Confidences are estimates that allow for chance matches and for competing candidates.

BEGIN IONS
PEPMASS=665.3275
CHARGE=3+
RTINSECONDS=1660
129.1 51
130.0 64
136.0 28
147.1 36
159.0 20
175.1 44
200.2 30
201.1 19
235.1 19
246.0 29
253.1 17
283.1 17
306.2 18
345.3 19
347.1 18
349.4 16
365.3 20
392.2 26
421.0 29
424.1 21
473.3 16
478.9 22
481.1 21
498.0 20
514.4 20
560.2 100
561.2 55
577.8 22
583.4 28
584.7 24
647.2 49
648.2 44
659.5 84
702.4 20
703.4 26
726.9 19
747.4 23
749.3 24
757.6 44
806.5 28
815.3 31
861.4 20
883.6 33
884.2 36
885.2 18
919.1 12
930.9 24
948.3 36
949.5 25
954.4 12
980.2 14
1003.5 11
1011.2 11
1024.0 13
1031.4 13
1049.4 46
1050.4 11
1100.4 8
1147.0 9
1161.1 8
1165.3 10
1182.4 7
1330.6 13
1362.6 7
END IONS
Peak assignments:
* 175.1 = y1 +R
* 345.3 = y3 +AV
* 747.4 = y7
* 861.4 = y8 +N
* 948.3 = y9 +S
* 1049.4 = y10 +T
* 1330.6 = y13 +SGH
* 757.6 = y15++ +AL
* 815.3 = y16++ +D
* 884.2 = y17++ +H
* 473.3 = b9++
* 806.5 = y16-H2O++
* 347.1 = b3-H2O
* 647.2 = b6-NH3
* 200.2 = a2
* 659.5 = p-H2O+++
* 949.5 = y9 M+1
* 1050.4 = y10 M+1
Best candidate: NLHDALSGHTSNSVSEAVR, 99%
PTMs: none
Elemental formula: C81H132N28O31
Calculated monoisotopic mass: 1992.9613 Da
Mass error: -0.3 ppm
Bonds covered: 10 of 18
From protein: Elongator complex protein 3 (elp3, Q5HZM6)
Position in protein: 190-208
Precursor neutral mass: 1992.961 Da

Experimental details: Sample source (organism): Xenopus laevis. Conditions of this sample: material: egg extract; extract: biotinylated H3.3 N-terminal tail peptide pull-down, streptavidin beads. Digestion protease: trypsin. Peptides were fragmented with HCD and the spectra were recorded on Orbitrap Fusion. Fragment tolerance: 0.5 m/z.